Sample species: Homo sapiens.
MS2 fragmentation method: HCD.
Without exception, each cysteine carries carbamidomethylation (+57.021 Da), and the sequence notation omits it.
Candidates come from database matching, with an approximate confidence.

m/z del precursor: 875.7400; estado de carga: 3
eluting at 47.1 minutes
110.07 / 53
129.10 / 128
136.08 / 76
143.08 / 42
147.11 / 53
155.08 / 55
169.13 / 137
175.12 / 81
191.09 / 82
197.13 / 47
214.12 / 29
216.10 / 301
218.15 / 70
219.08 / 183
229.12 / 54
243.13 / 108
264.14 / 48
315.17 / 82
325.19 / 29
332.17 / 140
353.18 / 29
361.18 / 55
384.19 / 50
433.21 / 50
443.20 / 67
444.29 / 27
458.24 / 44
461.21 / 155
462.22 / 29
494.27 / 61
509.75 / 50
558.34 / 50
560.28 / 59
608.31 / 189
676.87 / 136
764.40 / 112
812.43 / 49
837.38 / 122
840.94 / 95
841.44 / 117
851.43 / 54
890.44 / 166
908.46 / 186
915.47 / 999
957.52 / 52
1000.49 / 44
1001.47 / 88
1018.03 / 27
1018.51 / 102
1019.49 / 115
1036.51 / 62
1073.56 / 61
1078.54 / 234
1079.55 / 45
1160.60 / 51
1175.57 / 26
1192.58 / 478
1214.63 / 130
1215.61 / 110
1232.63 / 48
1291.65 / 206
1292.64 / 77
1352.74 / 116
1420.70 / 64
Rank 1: GDEASELRSM(ox)LEVNYPMENGIVR - very likely
Theoretical neutral mass: 2624.2211 Da
Mass error: -8.7 ppm
Intensity explained: 33%
Bond coverage: 8 of 22
Protein's organism: Homo sapiens
Measured neutral mass: 2624.198 Da
Residues whose order the peaks leave open: G1-L11, P16-E18, G20-V22
Ions assigned:
175.12 → y1
444.29 → y4
558.34 → y5
915.47 → y8
458.24 → y8^2+
1078.54 → y9
1192.58 → y10
1291.65 → y11
1420.70 → y12
1175.57 → y10-NH3
136.08 → immonium Y